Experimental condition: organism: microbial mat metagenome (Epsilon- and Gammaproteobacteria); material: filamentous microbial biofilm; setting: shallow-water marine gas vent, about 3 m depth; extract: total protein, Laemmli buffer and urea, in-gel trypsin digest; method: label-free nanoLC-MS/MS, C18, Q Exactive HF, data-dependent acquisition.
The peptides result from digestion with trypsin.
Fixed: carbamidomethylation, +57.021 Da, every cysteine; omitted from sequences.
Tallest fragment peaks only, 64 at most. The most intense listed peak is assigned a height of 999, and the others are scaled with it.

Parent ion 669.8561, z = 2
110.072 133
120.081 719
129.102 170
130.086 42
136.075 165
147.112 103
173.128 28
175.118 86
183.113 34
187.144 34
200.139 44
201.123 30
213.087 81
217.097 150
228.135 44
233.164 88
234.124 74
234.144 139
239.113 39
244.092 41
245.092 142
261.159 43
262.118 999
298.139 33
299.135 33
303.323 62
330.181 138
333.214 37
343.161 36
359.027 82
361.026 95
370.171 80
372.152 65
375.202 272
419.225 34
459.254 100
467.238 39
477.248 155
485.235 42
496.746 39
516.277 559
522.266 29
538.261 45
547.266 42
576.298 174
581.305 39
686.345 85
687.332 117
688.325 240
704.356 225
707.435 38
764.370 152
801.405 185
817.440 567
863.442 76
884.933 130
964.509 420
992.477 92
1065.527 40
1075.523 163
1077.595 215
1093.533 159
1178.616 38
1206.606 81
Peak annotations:
120.081,immonium F
129.102,y1-H2O
130.086,y1-NH3
147.112,y1
200.139,internal-NL-CO
228.135,internal-NL
233.164,internal-LF-CO
234.124,a2
234.144,y2
244.092,internal-NE
245.092,b2-NH3
261.159,internal-LF
262.118,b2
333.214,y3
343.161,internal-NEV
372.152,internal-QNE
375.202,b3
485.235,internal-IQNE
522.266,b4
576.298,y5
686.345,y6-H2O
687.332,y6-NH3
704.356,y6
817.440,y7
964.509,y8
1077.595,y9
Proposed sequence: FNLFIQNEVSK
Assignment confidence: high
Next best: -
Elemental formula: C62H95N15O18
Monoisotopic mass: 1337.6980 Da
Precursor mass error: -0.2 ppm
Cleavages seen: 8 of 10
Precursor neutral mass: 1337.698 Da
Stretches of unproven order: F1-N2, N7-E8